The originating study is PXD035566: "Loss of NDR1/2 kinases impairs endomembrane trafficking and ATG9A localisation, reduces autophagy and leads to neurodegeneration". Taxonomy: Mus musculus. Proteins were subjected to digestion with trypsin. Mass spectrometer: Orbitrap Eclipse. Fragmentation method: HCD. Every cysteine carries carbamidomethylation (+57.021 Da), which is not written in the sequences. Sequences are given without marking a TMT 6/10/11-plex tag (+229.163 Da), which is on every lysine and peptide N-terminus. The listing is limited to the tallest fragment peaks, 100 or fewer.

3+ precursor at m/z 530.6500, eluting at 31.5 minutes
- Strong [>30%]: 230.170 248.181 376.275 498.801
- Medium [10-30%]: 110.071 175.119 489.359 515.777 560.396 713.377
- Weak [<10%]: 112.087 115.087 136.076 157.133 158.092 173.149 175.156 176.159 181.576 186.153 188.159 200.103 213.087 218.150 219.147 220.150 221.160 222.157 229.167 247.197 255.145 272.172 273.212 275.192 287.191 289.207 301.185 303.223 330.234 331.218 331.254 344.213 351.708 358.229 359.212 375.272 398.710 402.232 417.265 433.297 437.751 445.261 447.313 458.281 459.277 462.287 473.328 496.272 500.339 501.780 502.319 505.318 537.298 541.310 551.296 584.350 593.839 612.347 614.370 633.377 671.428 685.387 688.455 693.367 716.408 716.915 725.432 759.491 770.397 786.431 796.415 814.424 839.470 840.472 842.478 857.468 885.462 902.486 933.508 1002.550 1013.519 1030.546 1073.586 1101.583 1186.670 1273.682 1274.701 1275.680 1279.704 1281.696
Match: NTRETAQAIK
Reliability: 99%
Modifications: only the fixed ones
Elemental formula: C62[13C]8H122N18[15N]2O21
Precursor mass error: -1.3 ppm
Explained intensity: 40%
Source protein: Large ribosomal subunit protein uL22 (Rpl17, Q9CPR4)
Protein positions: 28-37
Protein's organism: Mus musculus
Order taken from the database: E4-T5
Peaks accounted for:
112.087 → imm. R-NH3
230.170 → whole tag
301.185 → b3^2
344.213 → b1
376.275 → y1
417.265 → a2
445.261 → b2
489.359 → y2
515.777 → b7^2
551.296 → b8^2
560.396 → y3
671.428 → y4-NH3
688.455 → y4
713.377 → b4-NH3
759.491 → y5
814.424 → b5-NH3
885.462 → b6-NH3
902.486 → b6
1002.550 → a7
1013.519 → b7-NH3
1030.546 → b7
1073.586 → a8
1101.583 → b8